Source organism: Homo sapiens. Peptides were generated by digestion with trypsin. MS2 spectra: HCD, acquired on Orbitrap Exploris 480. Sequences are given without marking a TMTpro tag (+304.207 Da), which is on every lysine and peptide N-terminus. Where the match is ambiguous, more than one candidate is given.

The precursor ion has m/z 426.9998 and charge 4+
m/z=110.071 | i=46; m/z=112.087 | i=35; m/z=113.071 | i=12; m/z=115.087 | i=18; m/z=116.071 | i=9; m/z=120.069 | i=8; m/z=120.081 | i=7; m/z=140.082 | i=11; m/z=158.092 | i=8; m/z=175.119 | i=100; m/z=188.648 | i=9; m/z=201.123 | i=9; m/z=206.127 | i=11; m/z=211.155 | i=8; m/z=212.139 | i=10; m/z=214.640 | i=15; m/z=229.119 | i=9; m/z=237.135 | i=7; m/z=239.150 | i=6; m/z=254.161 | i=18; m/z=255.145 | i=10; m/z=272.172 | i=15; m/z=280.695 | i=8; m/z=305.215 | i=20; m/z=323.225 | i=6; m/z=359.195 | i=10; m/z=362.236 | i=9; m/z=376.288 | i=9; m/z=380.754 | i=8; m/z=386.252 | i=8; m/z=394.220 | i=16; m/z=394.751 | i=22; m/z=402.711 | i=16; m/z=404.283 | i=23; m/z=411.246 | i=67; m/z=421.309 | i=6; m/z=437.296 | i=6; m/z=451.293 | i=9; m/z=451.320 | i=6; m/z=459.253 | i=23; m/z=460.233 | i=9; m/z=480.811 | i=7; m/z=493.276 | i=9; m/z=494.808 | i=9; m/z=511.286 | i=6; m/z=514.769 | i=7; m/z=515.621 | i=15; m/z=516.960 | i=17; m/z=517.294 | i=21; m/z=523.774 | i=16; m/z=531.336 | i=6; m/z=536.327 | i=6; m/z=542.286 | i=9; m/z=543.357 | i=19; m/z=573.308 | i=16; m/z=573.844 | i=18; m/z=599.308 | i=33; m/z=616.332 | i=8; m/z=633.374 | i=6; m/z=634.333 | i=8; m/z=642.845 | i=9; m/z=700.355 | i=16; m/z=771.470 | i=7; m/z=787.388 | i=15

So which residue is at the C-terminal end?
Arginine, symbol R.

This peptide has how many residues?
12 residues long.

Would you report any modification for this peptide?
No.

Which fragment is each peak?
- y1 +R, 175.119
- y3++ +PR, 214.640
- y5 +GM, 616.332
- y6++ +T, 359.195
- y7++ +S, 402.711
- y8++ +L, 459.253
- y9++ +E, 523.774
- y10++ +V, 573.308
- b1 +V, 404.283
- b2++ +R, 280.695
- b4++ +VE, 394.751
- b5++ +L, 451.293
- b6++ +S, 494.808
- b8++ +TG, 573.844
- y1-NH3, 158.092
- y3-NH3, 411.246
- y3-NH3++, 206.127
- y4-NH3, 542.286
- y5-NH3, 599.308
- y6-NH3, 700.355
- y7-NH3, 787.388
- y9-H2O++, 514.769
- y11-NH3++, 642.845
- b2-NH3, 543.357
- b4-NH3, 771.470
- b7-H2O++, 536.327
- a1, 376.288
- internal LS, 201.123
- internal VE, 229.119
- internal PR, 254.161
- Imm-R-NH3, 112.087
- cleaved tag, 305.215

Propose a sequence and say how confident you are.
VRVELSTGMPRR
ID confidence: confident